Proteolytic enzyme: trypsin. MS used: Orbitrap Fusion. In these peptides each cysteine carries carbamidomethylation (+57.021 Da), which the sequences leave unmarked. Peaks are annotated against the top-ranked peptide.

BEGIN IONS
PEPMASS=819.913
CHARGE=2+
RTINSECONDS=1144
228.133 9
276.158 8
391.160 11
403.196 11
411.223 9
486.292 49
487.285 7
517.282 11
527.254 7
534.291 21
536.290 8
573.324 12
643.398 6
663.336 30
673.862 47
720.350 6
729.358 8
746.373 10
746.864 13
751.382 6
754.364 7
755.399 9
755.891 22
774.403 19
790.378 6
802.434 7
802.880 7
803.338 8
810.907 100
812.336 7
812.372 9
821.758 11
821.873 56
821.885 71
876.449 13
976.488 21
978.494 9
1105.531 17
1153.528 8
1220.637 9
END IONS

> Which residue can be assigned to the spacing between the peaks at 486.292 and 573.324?
Gap: 87.032 | Match: serine (S) | Residue mass: 87.032

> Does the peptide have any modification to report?
Nope.

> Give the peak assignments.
{"276.158": "y2", "486.292": "y4", "573.324": "y5", "774.403": "y7", "976.488": "y9", "1105.531": "y10", "673.862": "y12 2+", "755.399": "y13 2+", "534.291": "b4", "663.336": "b5", "1153.528": "b10", "746.864": "b13 2+", "403.196": "b3-H2O", "746.373": "b6-H2O", "810.907": "p-H2O 2+"}

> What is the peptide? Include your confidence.
EYKLETTNSSPIEK
Conf.: very high, 99%
Also possible: none found

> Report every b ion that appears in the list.
b4, b5, b10 and b13.

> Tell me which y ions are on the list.
y2, y4, y5, y7, y9, y10, y12 and y13.